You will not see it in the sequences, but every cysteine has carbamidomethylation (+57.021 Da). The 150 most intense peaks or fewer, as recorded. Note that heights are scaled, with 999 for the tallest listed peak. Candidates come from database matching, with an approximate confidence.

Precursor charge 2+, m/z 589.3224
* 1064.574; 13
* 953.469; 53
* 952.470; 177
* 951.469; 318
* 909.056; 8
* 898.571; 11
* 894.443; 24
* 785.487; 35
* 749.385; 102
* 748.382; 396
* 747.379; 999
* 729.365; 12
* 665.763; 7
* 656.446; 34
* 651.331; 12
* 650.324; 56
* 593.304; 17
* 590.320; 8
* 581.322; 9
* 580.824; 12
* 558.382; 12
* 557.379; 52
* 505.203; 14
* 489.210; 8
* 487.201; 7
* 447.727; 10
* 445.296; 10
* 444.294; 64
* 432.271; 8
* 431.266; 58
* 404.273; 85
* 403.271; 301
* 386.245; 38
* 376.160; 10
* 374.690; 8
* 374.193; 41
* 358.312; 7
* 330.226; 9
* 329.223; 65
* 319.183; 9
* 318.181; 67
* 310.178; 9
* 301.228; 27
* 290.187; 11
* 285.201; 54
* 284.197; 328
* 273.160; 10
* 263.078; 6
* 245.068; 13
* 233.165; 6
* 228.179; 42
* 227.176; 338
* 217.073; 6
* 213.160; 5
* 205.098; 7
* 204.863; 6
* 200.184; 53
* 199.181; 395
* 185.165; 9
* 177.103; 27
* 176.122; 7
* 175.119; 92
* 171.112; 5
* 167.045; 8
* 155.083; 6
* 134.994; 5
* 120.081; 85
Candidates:
1) LLGFPGGFVDR	near certain
PTMs: none | Intensity explained: 88% | Cleavages seen: 6 of 10 | From protein: Tudor-interacting repair regulator protein (NUDT16L1, Q9BRJ7) | Residues: 59-69 | Taxon: Homo sapiens | Precursor neutral mass: 1176.630 Da | Order taken from the database: G7-D10
Interpreted peaks:
120.081: imm(F)
155.083: int PG
171.112: int LG
175.119: y1
176.122: y1 13C
177.103: int GF-CO
199.181: a2
200.184: a2 13C
205.098: int GF
227.176: b2
228.179: b2 13C
284.197: b3
285.201: b3 13C
318.181: int LGF
319.183: int LGF 13C
374.193: y7^2+
403.271: a4
404.273: a4 13C
431.266: b4
432.271: b4 13C
447.727: y8^2+
593.304: y5
650.324: y6
651.331: y6 13C
729.365: y7-H2O
747.379: y7
748.382: y7 13C
749.385: y7 13C2
894.443: y8
951.469: y9
952.470: y9 13C
953.469: y9 13C2

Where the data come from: The biological source of the sample is Homo sapiens. These are HCD spectra.